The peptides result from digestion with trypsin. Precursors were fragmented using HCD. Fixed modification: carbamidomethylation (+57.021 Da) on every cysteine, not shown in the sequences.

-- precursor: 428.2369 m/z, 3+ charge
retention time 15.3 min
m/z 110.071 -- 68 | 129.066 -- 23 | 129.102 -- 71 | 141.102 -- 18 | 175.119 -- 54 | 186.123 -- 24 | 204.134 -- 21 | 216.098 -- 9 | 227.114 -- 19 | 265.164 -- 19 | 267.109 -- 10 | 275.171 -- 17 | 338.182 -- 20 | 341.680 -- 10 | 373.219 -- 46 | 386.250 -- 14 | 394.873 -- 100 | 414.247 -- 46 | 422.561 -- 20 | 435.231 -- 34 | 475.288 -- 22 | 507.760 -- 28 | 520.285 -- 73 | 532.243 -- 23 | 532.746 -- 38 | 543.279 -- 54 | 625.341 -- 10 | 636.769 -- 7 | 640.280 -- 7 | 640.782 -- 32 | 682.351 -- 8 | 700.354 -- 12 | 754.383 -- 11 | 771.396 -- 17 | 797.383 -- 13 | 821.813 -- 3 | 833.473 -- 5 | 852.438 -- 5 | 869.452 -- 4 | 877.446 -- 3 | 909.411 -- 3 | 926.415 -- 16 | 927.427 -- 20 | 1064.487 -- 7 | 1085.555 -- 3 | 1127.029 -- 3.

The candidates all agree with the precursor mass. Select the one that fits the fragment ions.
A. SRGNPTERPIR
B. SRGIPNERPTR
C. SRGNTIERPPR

B

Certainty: confident
Annotation: 520.285 [y9++], 175.119 [y1], 414.247 [b4], 373.219 [y3], 435.231 [y7++], 422.561 [precursor-NH3+++], 265.164 [y4++], 227.114 [b2-NH3], 386.250 [a4], 754.383 [b7], 625.341 [b6], 852.438 [y7-NH3], 869.452 [y7]